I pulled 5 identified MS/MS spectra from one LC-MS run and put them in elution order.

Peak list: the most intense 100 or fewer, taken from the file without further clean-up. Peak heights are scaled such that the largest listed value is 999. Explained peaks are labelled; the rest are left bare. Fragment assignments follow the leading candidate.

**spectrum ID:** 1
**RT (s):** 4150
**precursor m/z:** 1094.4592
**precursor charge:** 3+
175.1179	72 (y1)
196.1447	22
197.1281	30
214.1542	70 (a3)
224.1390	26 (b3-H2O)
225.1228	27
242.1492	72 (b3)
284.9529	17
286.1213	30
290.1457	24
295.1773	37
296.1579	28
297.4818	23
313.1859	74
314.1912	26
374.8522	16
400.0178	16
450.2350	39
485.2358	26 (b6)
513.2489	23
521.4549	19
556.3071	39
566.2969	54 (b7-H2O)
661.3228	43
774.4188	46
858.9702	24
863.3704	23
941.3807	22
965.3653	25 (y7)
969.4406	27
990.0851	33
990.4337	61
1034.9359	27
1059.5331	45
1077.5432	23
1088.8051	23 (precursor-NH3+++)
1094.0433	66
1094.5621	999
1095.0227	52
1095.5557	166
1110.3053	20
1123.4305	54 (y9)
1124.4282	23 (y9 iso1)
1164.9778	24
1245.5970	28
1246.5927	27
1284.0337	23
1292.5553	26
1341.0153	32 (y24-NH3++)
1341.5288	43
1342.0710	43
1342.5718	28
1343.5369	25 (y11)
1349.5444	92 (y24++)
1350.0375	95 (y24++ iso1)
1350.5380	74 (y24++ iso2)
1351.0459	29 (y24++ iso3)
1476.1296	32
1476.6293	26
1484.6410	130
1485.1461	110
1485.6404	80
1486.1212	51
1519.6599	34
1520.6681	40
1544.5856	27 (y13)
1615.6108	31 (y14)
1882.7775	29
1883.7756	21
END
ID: AGLGEGVPPGNYGNYGYANSGYSAC(cam)EEENER
Posterior probability: 0.90
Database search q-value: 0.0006
Source protein: BET1 homolog (BET1, O15155)
Taxon: Homo sapiens

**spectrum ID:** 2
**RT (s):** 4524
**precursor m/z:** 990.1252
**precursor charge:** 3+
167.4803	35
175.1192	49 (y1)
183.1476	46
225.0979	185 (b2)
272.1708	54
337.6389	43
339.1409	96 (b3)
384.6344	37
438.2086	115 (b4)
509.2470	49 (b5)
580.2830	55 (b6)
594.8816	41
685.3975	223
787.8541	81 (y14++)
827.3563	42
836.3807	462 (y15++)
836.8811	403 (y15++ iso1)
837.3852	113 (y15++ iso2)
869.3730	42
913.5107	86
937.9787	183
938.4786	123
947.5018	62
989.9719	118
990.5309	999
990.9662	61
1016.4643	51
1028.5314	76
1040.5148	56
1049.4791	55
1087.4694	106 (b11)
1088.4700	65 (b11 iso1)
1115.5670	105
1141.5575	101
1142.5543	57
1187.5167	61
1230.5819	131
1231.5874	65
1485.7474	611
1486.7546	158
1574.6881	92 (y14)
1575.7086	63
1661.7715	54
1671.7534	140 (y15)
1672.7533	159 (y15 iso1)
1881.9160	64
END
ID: SHNVAAGSYEAPLPPGSFHGDFAYGTYR
Posterior probability: 0.90
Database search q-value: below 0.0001
Source protein: Protein transport protein Sec16A (SEC16A, O15027)
Taxon: Homo sapiens

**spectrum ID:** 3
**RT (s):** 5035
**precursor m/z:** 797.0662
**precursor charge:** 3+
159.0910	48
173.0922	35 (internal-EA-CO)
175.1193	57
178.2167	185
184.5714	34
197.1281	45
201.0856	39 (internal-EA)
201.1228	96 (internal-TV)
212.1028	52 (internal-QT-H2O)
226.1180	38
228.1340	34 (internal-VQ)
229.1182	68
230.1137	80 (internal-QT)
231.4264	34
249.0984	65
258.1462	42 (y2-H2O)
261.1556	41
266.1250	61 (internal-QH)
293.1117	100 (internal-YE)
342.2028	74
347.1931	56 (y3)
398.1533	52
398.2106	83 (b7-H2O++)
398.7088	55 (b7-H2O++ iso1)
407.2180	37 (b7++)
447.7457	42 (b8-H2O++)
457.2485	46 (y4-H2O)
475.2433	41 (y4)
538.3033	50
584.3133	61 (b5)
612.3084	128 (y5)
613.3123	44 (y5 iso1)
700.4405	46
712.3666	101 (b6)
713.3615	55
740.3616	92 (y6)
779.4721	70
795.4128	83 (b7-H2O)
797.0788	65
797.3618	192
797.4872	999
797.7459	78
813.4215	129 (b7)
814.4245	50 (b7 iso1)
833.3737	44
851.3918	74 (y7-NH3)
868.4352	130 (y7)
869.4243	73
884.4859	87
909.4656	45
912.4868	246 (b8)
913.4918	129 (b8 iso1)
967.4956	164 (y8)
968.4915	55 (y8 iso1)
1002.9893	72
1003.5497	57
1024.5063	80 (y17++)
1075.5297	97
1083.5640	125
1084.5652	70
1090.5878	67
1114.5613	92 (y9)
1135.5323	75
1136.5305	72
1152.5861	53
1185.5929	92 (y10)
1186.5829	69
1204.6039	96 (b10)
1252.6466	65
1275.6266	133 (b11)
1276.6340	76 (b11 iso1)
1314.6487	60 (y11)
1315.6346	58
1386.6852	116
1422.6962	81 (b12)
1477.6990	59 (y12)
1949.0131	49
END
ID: ARNELQTVYEAFVQQHQAEK
Posterior probability: 0.99
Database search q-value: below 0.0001
Source protein: Microtubule-associated tumor suppressor 1 (MTUS1, Q9ULD2)
Taxon: Homo sapiens

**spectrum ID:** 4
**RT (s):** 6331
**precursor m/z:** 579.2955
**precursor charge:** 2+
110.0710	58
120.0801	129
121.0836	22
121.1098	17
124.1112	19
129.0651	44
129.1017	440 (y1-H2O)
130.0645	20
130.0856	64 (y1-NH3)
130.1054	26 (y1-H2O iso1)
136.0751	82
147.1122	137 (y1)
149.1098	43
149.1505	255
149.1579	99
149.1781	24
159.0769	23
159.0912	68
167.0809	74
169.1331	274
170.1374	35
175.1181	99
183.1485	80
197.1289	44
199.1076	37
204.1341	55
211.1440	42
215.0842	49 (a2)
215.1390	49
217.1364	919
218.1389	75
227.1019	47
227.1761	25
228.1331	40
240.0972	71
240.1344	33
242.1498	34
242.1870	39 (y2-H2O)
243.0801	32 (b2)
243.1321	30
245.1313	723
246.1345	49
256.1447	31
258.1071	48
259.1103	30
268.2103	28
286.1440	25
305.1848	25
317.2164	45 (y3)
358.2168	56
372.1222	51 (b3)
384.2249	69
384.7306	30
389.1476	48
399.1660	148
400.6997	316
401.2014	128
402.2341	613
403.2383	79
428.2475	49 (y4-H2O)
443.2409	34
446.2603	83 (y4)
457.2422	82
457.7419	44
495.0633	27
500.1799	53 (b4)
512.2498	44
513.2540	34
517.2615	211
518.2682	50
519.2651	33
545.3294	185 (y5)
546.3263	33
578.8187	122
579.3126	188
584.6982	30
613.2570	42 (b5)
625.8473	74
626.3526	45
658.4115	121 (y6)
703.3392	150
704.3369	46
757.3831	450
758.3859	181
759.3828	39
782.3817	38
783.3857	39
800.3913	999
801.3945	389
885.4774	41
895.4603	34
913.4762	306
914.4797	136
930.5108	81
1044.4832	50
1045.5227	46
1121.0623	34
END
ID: (pyro)-QMEQIVEGIK
Posterior probability: 0.90
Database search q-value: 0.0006
Source protein: Coiled-coil domain-containing protein 93 (CCDC93, Q567U6)
Taxon: Homo sapiens
Likely co-fragmented peptide: IMLPWDPTGK (2+, m/z 579.30): y2 204.1341, b2 245.1313, b3 358.2168, y4 402.2341, y5 517.2615, y6 703.3392, y7 800.3913, y8 913.4762

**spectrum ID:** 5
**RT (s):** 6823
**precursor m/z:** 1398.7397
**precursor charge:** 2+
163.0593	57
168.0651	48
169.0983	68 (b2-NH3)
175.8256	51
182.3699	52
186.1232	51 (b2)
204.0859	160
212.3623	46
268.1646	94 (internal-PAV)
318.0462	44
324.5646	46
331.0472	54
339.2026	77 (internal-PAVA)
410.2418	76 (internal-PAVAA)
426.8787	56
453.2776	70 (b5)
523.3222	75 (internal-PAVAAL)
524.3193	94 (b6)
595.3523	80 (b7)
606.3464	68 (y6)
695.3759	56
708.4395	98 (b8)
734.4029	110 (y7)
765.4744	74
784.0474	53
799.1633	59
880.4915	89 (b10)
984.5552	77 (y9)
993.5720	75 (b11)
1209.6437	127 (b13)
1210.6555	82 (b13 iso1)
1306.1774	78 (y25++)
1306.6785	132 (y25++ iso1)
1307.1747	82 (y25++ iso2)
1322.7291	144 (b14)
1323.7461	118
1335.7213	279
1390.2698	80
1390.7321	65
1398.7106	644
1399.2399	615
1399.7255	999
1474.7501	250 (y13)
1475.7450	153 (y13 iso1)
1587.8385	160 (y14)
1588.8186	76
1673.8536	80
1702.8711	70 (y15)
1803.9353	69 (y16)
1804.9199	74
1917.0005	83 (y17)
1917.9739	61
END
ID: GKPAVAALGDLTDLPTYEHIQTALSSK
Posterior probability: 0.99
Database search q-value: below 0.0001
Source protein: Mitochondrial-processing peptidase subunit alpha (PMPCA, Q10713)
Taxon: Homo sapiens

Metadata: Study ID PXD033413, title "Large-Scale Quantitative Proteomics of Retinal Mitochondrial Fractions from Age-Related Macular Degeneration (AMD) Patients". organism=Homo sapiens. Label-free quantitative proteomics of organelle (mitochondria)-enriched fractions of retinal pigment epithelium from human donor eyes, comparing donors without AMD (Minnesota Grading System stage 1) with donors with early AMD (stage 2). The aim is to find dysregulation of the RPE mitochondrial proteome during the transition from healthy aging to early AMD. Sample conditions: material: retinal pigment epithelium, organelle-enriched fraction; clinical group: early AMD (Minnesota Grading System stage 2). The digest was prepared with trypsin. Instrument = Orbitrap Fusion Lumos.